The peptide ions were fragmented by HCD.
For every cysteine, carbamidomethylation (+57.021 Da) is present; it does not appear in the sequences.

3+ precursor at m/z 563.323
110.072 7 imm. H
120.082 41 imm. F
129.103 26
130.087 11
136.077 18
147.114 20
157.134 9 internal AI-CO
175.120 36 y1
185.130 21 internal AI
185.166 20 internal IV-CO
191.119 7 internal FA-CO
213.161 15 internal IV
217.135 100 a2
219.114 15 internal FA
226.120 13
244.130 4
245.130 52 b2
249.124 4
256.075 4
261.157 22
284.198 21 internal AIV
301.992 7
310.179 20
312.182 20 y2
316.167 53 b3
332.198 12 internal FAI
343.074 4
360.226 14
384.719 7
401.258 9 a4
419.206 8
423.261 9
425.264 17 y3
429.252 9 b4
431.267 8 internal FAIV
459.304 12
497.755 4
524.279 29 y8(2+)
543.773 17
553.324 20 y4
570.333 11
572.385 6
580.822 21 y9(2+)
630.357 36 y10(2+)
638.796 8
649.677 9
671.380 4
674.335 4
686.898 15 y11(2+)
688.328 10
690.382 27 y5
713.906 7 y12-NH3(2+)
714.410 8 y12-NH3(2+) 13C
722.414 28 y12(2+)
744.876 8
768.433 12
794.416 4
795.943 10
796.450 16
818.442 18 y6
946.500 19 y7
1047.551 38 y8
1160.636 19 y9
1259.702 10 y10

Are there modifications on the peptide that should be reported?
Negative.

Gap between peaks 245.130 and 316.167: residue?
Subtraction gives 71.037, which matches the residue mass of alanine (A) (71.037).

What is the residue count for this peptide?
14 residues in total.

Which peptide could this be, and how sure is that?
PFAIVITQQHQIHR (99%)

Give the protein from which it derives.
Nuclear receptor coactivator 5 (NCOA5, Q9HCD5), residues 251 to 264.

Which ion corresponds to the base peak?
The identity of the m/z 217.135 peak is a2: the first 2 residues (PF), charge 1+, minus CO.

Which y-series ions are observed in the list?
y1, y2, y3, y4, y5, y6, y7, y8, y9, y10, y11 and y12.

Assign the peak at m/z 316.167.
m/z 316.167: b3, the first 3 residues (PFA), charge 1+.